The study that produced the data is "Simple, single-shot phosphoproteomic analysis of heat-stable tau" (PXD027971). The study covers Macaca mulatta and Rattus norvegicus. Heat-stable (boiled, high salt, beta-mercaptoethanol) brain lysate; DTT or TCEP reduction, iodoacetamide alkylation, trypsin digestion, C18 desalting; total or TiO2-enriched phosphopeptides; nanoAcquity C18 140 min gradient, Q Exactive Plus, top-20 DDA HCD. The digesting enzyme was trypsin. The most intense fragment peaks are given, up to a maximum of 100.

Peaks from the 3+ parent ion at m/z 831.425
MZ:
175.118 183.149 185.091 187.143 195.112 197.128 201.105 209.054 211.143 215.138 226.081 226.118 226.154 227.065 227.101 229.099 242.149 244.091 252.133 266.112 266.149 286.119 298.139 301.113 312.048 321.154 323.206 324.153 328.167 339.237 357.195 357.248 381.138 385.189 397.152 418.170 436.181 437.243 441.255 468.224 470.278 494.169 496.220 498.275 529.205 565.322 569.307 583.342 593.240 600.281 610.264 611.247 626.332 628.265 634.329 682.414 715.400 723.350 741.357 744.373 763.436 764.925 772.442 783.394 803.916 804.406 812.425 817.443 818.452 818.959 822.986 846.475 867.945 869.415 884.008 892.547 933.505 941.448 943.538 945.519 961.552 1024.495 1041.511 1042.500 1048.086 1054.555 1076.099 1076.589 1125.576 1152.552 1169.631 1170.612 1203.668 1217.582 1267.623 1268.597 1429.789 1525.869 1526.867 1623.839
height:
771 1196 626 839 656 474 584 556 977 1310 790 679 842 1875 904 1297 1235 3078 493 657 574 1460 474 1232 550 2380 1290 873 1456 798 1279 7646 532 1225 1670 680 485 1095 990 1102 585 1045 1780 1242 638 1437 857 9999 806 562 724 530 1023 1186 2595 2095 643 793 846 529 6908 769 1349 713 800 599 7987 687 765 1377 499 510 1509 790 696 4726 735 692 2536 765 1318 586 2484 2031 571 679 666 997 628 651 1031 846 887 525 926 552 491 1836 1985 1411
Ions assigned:
ion	m/z
y3 +PLK	357.25
y5 +PE	583.34
y6 +V	682.41
y8 +PI	892.55
y14	1623.84
y14^2+	812.43
b2 +DQ	244.09
b3 +G	301.11
b5 +PM	529.21
b7 +VL	741.36
b8 +Q	869.42
y3-H2O	339.24
y11-H3PO4	1203.67
y14-H3PO4	1525.87
y14-H3PO4^2+	763.44
y14-NH3^2+	803.92
y15-NH3^2+	867.95
y16-H3PO4^2+	884.01
y20-H3PO4^2+	1076.10
b2-H2O	226.08
b2-NH3	227.07
b4-NH3	381.14
b6-H2O	610.26
b6-NH3	611.25
b7-H2O	723.35
internal PI-CO	183.15
internal PP	195.11
internal VP	197.13
internal PM-CO	201.11
internal PI	211.14
internal QP	226.12
internal PK	226.15
internal PE	227.10
internal PM	229.10
internal LQ	242.15
internal GPM	286.12
internal PPK	323.21
internal PEP	324.15
internal PMV	328.17
internal GPMV	385.19
internal PMVLQ	569.31
y14-H3PO4 isotope	1526.87
Peptide call: DQGPMVLQPPKNQS(ph)PIVPEPLK
Confidence in the match: confident
PTMs: phosphorylation on S14
Molecular formula: C108H179N28O35PS
Calculated mass: 2491.2546 Da
Backbone bonds with an ion: 9 of 21
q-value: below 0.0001
Residues whose order the peaks leave open: D1-Q2, P4-M5, V6-L7, P9-S14, P15-I16, P18-E19, P20-K22